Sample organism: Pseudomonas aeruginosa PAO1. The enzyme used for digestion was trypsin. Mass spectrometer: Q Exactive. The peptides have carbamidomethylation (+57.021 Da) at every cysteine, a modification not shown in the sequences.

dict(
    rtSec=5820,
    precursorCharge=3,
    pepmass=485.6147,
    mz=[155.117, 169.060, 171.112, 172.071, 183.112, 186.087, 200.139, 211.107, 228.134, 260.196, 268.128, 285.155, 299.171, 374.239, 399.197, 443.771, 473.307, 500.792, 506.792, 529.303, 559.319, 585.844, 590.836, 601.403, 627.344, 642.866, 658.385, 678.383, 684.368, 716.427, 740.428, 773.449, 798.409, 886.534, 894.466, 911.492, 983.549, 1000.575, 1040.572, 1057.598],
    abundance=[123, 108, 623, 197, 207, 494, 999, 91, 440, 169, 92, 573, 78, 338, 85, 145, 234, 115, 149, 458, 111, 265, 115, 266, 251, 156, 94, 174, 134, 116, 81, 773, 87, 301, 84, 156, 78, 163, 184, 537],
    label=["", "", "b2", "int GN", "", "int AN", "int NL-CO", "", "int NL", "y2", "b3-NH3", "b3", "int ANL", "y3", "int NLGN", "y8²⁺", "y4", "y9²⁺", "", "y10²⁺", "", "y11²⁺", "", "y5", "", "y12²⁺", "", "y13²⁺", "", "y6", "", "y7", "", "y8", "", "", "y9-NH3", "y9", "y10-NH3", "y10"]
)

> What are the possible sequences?
VANLGNLGDKVNIK (99%)

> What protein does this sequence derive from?
Large ribosomal subunit protein bL9 (rplI, Q9HUN2), residues 9 to 22.